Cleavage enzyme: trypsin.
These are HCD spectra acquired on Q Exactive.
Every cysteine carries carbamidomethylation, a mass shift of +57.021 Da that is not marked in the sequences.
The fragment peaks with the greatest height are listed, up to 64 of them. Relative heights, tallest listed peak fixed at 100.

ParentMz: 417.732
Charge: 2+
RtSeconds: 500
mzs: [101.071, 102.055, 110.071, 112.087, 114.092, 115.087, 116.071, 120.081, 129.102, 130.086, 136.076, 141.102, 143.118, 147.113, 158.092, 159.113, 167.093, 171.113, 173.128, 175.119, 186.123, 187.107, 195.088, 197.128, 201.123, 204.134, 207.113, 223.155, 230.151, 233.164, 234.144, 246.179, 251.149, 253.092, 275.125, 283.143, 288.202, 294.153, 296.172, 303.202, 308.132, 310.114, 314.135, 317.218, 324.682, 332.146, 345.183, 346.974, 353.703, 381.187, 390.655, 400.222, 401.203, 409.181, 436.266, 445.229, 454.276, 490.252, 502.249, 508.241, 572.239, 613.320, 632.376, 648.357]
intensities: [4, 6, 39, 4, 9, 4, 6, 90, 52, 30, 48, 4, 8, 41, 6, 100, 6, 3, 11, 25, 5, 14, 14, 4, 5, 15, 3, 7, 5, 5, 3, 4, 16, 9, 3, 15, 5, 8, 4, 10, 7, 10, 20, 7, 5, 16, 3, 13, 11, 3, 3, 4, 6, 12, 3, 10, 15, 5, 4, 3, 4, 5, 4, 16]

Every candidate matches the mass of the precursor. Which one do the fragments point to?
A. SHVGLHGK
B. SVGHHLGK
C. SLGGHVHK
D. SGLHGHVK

B fits best.

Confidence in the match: 99%
Peak annotations:
immonium H: 110.07
y(1)-H2O: 129.10
y(1)-NH3: 130.09
y(1): 147.11
a(2): 159.11
y(2)-H2O: 186.12
b(2): 187.11
y(2): 204.13
int VGH: 294.15
y(5) 2+: 296.17
y(3): 317.22
y(6) 2+: 324.68
int GHH: 332.15
b(4): 381.19
y(4)-H2O: 436.27
int GHHL: 445.23
y(4): 454.28
b(6)-H2O: 613.32
y(6): 648.36